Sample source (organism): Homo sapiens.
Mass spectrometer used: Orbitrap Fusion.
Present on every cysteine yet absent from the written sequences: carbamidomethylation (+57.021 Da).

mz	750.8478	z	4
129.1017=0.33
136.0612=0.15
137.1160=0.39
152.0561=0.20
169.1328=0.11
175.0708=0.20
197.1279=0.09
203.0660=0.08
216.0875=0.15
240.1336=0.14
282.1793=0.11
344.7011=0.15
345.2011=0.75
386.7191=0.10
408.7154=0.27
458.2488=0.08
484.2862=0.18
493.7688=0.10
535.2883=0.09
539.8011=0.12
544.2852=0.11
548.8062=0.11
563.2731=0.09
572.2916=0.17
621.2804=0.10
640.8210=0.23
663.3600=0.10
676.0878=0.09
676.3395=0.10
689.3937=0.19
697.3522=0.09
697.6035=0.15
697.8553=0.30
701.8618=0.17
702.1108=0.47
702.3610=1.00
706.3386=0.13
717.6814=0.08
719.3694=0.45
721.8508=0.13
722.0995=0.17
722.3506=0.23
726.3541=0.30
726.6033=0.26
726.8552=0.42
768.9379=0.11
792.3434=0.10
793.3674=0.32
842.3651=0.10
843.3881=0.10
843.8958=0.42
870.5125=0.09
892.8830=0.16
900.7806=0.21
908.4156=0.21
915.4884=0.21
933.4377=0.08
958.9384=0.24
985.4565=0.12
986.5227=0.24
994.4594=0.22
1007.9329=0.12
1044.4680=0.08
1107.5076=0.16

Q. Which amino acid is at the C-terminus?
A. Residue: arginine (R).

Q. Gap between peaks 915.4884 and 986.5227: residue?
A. Measured gap 71.0343 versus residue mass 71.0371: a match to alanine (A).

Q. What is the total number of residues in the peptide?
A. Number of residues: 28.

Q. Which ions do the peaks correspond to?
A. 282.1793 y2, 689.3937 y6, 345.2011 y6(2+), 621.2804 y11(2+), 842.3651 y15(2+), 892.8830 y16(2+), 1007.9329 y18(2+), 933.4377 y26(3+), 722.0995 y27(4+), 203.0660 b2, 719.3694 b7, 408.7154 b8(2+), 915.4884 b9, 458.2488 b9(2+), 986.5227 b10, 493.7688 b10(2+), 544.2852 b11(2+), 386.7191 y7-H3PO4(2+), 572.2916 y11-H3PO4(2+), 640.8210 y12-H3PO4(2+), 706.3386 y13-H3PO4(2+), 793.3674 y15-H3PO4(2+), 843.8958 y16-H3PO4(2+), 908.4156 y17-H3PO4(2+), 958.9384 y18-H3PO4(2+), 994.4594 y19-H3PO4(2+), 535.2883 b11-H2O(2+), 1107.5076 b22-H3PO4(2+), 175.0708 a2, 726.3541 prec-H3PO4(4+), 169.1328 PV-CO internal, 197.1279 PV internal, 722.3506 y27(4+) M+1, 726.6033 prec-H3PO4(4+) M+1, 726.8552 prec-H3PO4(4+) M+2

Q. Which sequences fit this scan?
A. DSPGR(+10.01)PVPVATETSSMHGANET(+79.97)PSGR(+10.01)PR(+10.01) (0.98)